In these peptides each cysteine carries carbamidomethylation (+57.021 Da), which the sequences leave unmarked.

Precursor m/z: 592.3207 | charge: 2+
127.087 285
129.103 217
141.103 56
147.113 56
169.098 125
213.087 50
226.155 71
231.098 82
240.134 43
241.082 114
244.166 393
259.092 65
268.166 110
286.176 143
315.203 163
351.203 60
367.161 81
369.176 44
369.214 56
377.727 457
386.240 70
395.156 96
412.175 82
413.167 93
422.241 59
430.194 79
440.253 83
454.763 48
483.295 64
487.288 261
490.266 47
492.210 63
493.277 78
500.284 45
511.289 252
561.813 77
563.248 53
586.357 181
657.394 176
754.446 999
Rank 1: EEK(carb)PAVTAAPK
Match probability: 90%
Mods: carbamylation on K3 | Monoisotopic mass: 1182.6245 Da | Share of listed intensity explained: 76% | Cleavages seen: 9 of 10 | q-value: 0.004 | Observed mass: 1182.627 Da | Residues the ladder does not order: none
Fragment assignments: y8 754.446 | y8 2+ 377.727 | y2 244.166 | y5 487.288 | int PAVTAA 511.289 | y1-H2O 129.103 | y6 586.357 | y7 657.394 | y3 315.203 | int PA 169.098 | b2-H2O 241.082 | int PAV 268.166 | b3-NH3 413.167 | int PAVTA 440.253 | a2 231.098 | b3 430.194 | y2-H2O 226.155 | y4 386.240 | b2 259.092 | int PA-CO 141.103 | y4-NH3 369.214 | y1 147.113 | y9-NH3 2+ 454.763 | int AAP 240.134

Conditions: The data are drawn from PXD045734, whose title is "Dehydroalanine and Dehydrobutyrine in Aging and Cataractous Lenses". Sampled organism(s): Homo sapiens. The sample: material: lens fiber cells; extract: urea-insoluble fraction. The protease used was trypsin. For these measurements the instrument was Q Exactive and fragmentation was done by HCD.